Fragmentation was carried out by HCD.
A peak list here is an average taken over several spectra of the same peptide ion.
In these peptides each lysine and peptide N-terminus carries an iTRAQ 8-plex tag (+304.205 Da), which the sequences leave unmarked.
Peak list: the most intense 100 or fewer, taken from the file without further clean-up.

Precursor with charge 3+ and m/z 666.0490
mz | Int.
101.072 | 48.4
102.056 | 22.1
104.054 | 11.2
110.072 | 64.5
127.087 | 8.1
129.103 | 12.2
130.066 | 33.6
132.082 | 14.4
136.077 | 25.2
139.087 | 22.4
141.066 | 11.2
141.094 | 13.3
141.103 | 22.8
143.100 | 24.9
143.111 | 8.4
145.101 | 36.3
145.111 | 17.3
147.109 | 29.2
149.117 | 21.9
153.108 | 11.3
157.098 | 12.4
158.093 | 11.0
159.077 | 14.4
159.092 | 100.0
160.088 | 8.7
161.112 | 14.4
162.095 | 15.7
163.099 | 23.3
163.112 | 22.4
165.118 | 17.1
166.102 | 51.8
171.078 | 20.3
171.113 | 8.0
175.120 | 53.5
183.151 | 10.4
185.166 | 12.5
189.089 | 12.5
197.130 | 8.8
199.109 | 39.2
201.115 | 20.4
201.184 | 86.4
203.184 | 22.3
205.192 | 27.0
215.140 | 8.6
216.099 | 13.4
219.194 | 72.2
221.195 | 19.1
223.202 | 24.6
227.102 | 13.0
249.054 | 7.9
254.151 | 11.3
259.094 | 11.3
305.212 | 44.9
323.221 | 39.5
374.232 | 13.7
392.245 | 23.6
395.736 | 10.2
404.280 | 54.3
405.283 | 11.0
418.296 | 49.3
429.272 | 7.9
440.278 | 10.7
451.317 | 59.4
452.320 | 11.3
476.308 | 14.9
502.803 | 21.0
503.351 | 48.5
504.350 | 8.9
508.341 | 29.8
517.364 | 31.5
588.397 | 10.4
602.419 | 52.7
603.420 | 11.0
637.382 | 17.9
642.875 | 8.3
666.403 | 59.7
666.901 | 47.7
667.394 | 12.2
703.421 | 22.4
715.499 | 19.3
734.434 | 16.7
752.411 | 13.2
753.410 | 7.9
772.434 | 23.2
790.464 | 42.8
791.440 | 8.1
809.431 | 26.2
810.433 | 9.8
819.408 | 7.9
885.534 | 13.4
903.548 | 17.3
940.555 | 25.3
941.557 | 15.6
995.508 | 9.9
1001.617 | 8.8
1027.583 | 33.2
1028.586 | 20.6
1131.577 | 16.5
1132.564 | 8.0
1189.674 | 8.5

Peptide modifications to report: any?
Modifications to report: none.

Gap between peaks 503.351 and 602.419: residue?
The distance between the peaks is 99.068, which fits the residue mass of valine (V), 99.068.

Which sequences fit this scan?
VVVLGTQWGDEGK
How sure: high

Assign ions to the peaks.
451.317 [y1] | 508.341 [y2] | 637.382 [y3] | 752.411 [y4] | 809.431 [y5] | 995.508 [y6] | 404.280 [b1] | 503.351 [b2] | 602.419 [b3] | 715.499 [b4] | 1001.617 [b7] | 101.072 [imm. Q] | 102.056 [imm. E] | 159.092 [imm. W] | 305.212 [intact tag] | 405.283 [b1 isotope] | 452.320 [y1 isotope] | 504.350 [b2 isotope] | 603.420 [b3 isotope] | 753.410 [y4 isotope] | 810.433 [y5 isotope]

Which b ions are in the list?
b1, b2, b3, b4 and b7.

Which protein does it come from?
Adenylosuccinate synthetase (purA, P0A7D4), residues 5 to 17.